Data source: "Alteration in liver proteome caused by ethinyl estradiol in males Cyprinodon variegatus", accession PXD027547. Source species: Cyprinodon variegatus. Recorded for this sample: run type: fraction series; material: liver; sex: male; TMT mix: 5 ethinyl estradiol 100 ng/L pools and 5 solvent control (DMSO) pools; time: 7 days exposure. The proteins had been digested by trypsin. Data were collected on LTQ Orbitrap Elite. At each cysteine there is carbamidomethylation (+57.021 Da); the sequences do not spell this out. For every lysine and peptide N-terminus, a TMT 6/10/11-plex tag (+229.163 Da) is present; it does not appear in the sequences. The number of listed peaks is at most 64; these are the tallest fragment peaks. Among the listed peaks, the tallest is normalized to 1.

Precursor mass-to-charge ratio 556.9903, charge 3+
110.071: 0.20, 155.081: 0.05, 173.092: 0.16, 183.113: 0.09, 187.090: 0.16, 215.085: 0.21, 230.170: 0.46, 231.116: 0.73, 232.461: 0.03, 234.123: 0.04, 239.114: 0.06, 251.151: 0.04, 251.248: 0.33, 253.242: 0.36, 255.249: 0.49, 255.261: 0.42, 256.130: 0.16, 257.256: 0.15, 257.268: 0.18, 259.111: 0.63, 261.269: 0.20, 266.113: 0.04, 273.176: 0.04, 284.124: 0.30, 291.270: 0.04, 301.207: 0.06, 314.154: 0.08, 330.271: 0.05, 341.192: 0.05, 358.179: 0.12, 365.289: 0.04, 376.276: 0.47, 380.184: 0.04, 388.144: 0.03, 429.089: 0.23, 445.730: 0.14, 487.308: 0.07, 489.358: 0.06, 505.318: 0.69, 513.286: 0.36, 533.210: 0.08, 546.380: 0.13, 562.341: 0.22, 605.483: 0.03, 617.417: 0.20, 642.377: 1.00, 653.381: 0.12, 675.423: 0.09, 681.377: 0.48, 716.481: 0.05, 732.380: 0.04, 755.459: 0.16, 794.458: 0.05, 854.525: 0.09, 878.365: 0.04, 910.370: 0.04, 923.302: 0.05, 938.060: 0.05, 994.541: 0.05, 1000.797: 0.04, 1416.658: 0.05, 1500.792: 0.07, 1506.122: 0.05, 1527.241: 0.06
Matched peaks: tag ion 230.170; int. DPA 284.124; b1 301.207; y1 376.276; y2-H2O 487.308; y2 505.318; b3 513.286; y3 562.341; a5 653.381; y4 675.423; b5 681.377; b6 794.458; b8 994.541
Peptide call: APDPAIAEIGEK (99%)
Modified residues: only the fixed ones; Formula: C69[13C]8H127N15[15N]2O23; Error: -0.5 ppm; Matched intensity: 30%; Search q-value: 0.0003; Protein: Nucleotide binding protein 1 (MinD homolog, E. coli) (NUBP1, A0A3Q2EDT0); Position in protein: 40-51; Species: Cyprinodon variegatus; Precursor neutral mass: 1667.949 Da